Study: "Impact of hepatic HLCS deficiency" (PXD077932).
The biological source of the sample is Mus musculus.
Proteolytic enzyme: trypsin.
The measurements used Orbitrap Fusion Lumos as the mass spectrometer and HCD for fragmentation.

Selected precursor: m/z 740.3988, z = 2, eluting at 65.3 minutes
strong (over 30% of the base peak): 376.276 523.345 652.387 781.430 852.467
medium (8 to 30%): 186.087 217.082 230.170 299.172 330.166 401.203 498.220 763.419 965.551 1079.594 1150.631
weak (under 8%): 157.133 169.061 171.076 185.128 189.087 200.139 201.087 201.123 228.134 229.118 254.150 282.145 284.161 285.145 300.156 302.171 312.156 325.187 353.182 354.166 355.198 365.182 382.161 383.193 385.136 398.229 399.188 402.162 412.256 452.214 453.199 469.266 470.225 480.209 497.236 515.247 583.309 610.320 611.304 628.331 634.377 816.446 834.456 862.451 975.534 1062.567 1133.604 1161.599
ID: TDIANLAEEFK[TMT6plex]
ID confidence: almost certain
PTMs: a TMT 6/10/11-plex tag on K11
Monoisotopic mass: 1478.7820 Da
Mass error: +0.7 ppm
Species: Mus musculus
Neutral mass: 1478.783 Da
Explained peaks:
- y1, 376.276
- y2, 523.345
- y3, 652.387
- y4, 781.430
- y5, 852.467
- y6, 965.551
- y7, 1079.594
- y8, 1150.631
- b2, 217.082
- b3, 330.166
- b4, 401.203
- b5, 515.247
- b6, 628.331
- y3-H2O, 634.377
- y4-H2O, 763.419
- y5-H2O, 834.456
- y7-NH3, 1062.567
- y8-NH3, 1133.604
- b3-H2O, 312.156
- b4-H2O, 383.193
- b5-H2O, 497.236
- b5-NH3, 498.220
- b6-H2O, 610.320
- b6-NH3, 611.304
- a2, 189.087
- a3, 302.171
- int. IA-CO, 157.133
- int. IA, 185.128
- int. AN, 186.087
- int. NL-CO, 200.139
- int. AE, 201.087
- int. DI-CO, 201.123
- int. NL, 228.134
- int. DI, 229.118
- int. IAN, 299.172
- int. DIA, 300.156
- int. IANL, 412.256
- intact tag, 230.170